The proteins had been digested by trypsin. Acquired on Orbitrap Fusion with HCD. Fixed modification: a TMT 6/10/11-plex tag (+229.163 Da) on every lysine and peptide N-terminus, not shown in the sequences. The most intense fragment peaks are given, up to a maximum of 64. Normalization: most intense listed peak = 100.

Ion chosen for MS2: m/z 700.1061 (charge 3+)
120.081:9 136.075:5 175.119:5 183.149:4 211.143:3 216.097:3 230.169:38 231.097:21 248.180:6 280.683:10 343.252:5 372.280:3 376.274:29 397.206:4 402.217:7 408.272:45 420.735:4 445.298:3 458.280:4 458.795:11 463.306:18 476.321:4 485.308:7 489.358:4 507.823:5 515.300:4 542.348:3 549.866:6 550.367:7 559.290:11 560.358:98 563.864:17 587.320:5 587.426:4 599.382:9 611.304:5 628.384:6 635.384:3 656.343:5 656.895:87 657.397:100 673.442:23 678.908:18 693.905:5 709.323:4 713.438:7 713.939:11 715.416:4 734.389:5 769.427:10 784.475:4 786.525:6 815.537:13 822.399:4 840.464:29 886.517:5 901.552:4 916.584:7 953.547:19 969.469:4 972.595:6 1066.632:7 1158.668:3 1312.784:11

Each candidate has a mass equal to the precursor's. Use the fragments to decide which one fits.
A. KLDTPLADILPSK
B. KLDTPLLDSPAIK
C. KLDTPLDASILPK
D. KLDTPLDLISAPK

Candidate A.

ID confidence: near certain
Peak assignments:
183.149,int PL-CO
211.143,int PL
230.169,tag ion
280.683,y3²⁺
376.274,y1
397.206,int PLAD
408.272,b3²⁺
445.298,y2-H2O
458.795,b4²⁺
463.306,y2
542.348,y3-H2O
560.358,y3
563.864,b6²⁺
587.426,b1
599.382,b7²⁺
656.895,b8²⁺
657.397,b8²⁺ M+1
673.442,y4
713.438,b9²⁺
713.939,b9²⁺ M+1
786.525,y5
815.537,b3
901.552,y6
916.584,b4
972.595,y7
1312.784,b8